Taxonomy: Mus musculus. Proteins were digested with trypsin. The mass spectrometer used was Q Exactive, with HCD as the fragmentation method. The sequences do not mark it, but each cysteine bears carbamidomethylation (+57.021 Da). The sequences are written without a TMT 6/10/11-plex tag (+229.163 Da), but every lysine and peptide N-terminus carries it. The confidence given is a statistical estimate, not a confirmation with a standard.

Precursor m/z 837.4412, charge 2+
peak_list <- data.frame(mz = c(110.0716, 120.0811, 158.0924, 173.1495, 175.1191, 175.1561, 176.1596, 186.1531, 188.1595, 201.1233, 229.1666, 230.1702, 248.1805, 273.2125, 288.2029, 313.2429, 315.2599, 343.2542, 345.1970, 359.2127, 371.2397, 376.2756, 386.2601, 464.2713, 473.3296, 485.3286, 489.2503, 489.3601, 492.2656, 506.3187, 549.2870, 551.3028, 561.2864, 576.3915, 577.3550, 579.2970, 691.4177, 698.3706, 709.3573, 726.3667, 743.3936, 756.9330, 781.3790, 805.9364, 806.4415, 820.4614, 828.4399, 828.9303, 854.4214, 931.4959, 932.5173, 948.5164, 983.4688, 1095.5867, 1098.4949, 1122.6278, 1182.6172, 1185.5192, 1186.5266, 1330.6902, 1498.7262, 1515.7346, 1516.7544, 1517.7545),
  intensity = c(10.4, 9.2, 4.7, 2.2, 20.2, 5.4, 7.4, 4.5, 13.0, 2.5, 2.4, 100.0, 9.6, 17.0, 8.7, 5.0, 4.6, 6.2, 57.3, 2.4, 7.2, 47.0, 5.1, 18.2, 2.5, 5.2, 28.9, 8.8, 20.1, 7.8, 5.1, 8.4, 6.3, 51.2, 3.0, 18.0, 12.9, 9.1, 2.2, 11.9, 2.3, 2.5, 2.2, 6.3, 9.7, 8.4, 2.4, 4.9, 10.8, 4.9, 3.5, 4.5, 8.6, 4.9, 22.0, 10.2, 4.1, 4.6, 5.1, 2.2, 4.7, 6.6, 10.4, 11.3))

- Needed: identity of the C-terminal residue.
  K = lysine.

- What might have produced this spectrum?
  {"DFSFQEDSLK": 0.99}

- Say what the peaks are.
  376.2756  y1
489.3601  y2
576.3915  y3
691.4177  y4
820.4614  y5
948.5164  y6
1095.5867  y7
1182.6172  y8
345.1970  b1
492.2656  b2
579.2970  b3
726.3667  b4
854.4214  b5
983.4688  b6
1098.4949  b7
1185.5192  b8
931.4959  y6-NH3
561.2864  b3-H2O
464.2713  a2
551.3028  a3
698.3706  a4
828.4399  prec-H2O++
828.9303  prec-NH3++
201.1233  int SL
120.0811  imm. F
230.1702  intact tag
1186.5266  b8 isotope

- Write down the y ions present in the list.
  y1, y2, y3, y4, y5, y6, y7 and y8.

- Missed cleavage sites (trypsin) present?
  No site was missed.

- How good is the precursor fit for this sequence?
  Calculated m/z: 837.4430; error: -2.1 ppm.

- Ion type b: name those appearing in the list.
  b1, b2, b3, b4, b5, b6, b7 and b8.